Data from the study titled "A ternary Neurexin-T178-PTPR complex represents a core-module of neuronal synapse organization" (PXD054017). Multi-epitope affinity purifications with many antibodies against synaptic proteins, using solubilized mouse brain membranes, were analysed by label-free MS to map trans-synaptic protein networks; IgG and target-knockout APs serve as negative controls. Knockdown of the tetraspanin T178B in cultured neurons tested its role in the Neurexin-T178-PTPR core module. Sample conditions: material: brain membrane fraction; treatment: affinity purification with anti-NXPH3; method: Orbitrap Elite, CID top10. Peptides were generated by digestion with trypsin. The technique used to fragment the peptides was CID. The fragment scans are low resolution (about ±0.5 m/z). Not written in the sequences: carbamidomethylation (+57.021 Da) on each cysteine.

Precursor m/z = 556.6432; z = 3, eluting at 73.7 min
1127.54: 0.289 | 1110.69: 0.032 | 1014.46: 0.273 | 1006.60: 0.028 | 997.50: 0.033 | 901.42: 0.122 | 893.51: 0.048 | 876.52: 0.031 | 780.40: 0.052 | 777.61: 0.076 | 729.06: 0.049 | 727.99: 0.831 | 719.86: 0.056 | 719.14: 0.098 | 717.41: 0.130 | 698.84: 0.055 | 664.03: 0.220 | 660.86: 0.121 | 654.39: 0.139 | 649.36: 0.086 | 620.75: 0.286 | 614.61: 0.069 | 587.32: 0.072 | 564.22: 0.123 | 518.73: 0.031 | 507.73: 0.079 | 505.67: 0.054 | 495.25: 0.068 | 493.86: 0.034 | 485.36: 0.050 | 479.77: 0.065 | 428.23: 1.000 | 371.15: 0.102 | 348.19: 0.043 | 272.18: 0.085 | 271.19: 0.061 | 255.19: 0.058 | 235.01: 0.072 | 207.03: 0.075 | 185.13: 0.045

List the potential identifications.
SFIFYENLLLGVPR
Probability correct: 0.99

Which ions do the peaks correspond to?
y4 at 428.23, b9 at 1127.54, b10^2+ at 620.75, b8 at 1014.46, y6 at 654.39, y12^2+ at 717.41, b9^2+ at 564.22, b7 at 901.42, y11^2+ at 660.86, y3 at 371.15, b11^2+ at 649.36, y2 at 272.18, b8^2+ at 507.73, a2 at 207.03, y10^2+ at 587.32, b2 at 235.01, b4 at 495.25, y5^2+ at 271.19, y2-NH3 at 255.19, b12^2+ at 698.84, y9^2+ at 505.67, b3 at 348.19, b8-NH3 at 997.50

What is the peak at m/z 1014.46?
m/z 1014.46 is b8: the first 8 residues (SFIFYENL), charge 1+.